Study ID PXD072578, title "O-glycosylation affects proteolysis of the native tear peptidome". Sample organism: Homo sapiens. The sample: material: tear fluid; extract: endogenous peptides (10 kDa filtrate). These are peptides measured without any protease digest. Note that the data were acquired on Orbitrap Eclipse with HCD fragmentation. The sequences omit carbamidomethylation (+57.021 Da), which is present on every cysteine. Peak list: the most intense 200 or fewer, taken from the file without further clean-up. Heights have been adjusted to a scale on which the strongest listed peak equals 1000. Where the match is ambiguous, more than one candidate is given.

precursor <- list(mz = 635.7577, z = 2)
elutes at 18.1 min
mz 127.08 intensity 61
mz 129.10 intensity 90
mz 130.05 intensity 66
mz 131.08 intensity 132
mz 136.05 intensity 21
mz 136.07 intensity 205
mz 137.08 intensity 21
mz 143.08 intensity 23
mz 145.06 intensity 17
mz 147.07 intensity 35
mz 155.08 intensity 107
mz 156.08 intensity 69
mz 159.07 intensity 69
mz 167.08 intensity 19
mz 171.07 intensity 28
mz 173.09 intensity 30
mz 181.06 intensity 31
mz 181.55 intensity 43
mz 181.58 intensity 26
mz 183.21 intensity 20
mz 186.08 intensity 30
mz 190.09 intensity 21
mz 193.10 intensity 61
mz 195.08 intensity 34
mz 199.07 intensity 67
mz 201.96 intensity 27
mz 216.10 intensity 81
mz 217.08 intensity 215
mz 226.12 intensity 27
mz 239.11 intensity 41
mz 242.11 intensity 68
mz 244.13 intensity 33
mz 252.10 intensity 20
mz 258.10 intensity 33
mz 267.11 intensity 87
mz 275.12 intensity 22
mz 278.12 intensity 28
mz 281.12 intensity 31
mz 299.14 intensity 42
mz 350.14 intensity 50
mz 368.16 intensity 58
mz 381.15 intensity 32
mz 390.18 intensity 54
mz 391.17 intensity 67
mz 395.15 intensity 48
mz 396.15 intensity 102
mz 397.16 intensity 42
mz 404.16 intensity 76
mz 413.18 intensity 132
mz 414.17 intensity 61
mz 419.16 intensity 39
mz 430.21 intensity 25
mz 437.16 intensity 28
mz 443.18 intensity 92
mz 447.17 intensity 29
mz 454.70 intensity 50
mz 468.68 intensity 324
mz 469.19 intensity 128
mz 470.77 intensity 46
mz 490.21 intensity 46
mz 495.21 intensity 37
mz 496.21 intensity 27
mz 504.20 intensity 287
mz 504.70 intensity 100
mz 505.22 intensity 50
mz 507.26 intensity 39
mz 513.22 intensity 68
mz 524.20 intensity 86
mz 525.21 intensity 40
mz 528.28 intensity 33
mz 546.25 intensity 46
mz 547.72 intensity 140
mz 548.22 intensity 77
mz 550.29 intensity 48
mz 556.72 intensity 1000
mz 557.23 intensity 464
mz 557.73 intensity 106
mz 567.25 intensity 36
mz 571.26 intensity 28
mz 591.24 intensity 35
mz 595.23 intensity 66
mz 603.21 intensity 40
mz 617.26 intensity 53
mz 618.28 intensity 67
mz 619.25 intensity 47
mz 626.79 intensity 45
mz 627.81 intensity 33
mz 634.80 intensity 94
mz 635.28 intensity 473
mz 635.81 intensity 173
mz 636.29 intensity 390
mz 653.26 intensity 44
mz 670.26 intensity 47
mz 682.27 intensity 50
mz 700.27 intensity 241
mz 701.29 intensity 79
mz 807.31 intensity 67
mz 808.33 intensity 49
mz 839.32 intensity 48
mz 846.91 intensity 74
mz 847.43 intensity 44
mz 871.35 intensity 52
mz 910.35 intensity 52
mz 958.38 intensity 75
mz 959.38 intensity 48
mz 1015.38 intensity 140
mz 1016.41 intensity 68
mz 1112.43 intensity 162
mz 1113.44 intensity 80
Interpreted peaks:
m/z 443.18: y4
m/z 603.21: y5
m/z 700.27: y6
m/z 871.35: y8
m/z 958.38: y9
m/z 1015.38: y10
m/z 1112.43: y11
m/z 556.72: y11++
m/z 159.07: b2
m/z 547.72: b11++
m/z 682.27: y6-H2O
m/z 131.08: a2
m/z 226.12: internal APG
m/z 242.11: internal PGS
m/z 413.18: internal PGSGN
m/z 548.22: b11++ M+1
m/z 557.23: y11++ M+1
m/z 959.38: y9 M+1
Possible identities:
1. SAPGSGNPCHEAS, very high
Formula: C49H75N17O21S; Matched intensity: 32%; Backbone bonds with an ion: 8 of 12; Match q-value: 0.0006; Species: Homo sapiens; Neutral mass: 1269.501 Da; Stretches of unproven order: S1-A2, G6-N7, H10-E11, A12-S13